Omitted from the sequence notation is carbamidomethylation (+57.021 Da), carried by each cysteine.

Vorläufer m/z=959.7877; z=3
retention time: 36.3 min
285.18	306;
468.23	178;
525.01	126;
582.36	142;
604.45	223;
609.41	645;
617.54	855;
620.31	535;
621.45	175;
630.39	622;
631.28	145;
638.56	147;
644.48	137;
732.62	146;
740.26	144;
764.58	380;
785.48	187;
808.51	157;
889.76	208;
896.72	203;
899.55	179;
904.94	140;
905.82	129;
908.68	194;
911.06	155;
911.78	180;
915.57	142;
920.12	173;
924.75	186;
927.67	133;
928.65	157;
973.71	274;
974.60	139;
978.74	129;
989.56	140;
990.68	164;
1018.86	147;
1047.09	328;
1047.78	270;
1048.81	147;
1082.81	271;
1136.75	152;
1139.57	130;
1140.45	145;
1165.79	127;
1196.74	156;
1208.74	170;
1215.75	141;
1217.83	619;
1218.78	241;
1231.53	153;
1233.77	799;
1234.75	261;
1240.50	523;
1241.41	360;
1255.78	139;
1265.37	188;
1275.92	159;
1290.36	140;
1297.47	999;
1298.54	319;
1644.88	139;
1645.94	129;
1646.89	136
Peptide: FHNSNNAGM(+15.99)PQNQGFPPQFKPYQGR (fair)
Observed mass: 2876.341 Da
Matched peaks:
285.18: b2
468.23: b4-H2O
582.36: b5-H2O
609.41: y10++
620.31: y5
621.45: y5 iso1
630.39: y16+++
785.48: b7
896.72: y15++
911.06: y24+++
989.56: b9
1018.86: y17++
1047.09: y18++
1082.81: y19++
1139.57: y20++
1196.74: y21++
1217.83: y10
1218.78: y10 iso1
1240.50: y22++
1297.47: y23++

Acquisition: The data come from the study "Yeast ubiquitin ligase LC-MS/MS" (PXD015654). The sample was taken from Saccharomyces cerevisiae. Sample details: material: cells; medium: synthetic complete medium (SILAC light/heavy); time: early logarithmic phase. Digested with trypsin. For these measurements the instrument was LTQ Orbitrap Velos and fragmentation was done by CID. MS2 resolution: low (0.5 m/z tolerance).